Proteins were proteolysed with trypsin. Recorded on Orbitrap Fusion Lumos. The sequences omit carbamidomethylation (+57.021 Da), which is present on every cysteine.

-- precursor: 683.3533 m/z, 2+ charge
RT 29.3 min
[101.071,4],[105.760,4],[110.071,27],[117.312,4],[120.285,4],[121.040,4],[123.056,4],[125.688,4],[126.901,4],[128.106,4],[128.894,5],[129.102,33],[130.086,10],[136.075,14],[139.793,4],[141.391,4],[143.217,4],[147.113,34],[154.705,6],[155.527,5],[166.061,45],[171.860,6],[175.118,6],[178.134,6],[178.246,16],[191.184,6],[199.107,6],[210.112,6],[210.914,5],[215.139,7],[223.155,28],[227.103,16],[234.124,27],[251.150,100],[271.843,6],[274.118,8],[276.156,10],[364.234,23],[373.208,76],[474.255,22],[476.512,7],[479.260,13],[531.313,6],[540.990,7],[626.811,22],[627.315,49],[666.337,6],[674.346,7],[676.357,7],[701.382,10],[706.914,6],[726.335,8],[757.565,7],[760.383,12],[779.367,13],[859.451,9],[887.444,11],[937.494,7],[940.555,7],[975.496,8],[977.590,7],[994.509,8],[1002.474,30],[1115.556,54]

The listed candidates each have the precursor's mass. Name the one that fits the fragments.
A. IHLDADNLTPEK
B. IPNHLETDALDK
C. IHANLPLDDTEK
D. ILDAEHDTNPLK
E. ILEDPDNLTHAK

IHLDADNLTPEK, choice A. The counts of b and y ions that match are 13 for A, 2 for B, 5 for C, 2 for D and 2 for E.

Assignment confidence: firm, 99%
Explained peaks: {"imm H": 110.071, "y1-H2O": 129.102, "y1-NH3": 130.086, "y1": 147.113, "internal TP": 199.107, "internal LT": 215.139, "a2": 223.155, "internal PE": 227.103, "b2": 251.150, "y2": 276.156, "b3": 364.234, "y3": 373.208, "y4": 474.255, "b4": 479.260, "y11(2+)": 626.811, "p-H2O(2+)": 674.346, "y6": 701.382, "b7": 779.367, "y8": 887.444, "b9-H2O": 975.496, "y9": 1002.474, "y10": 1115.556}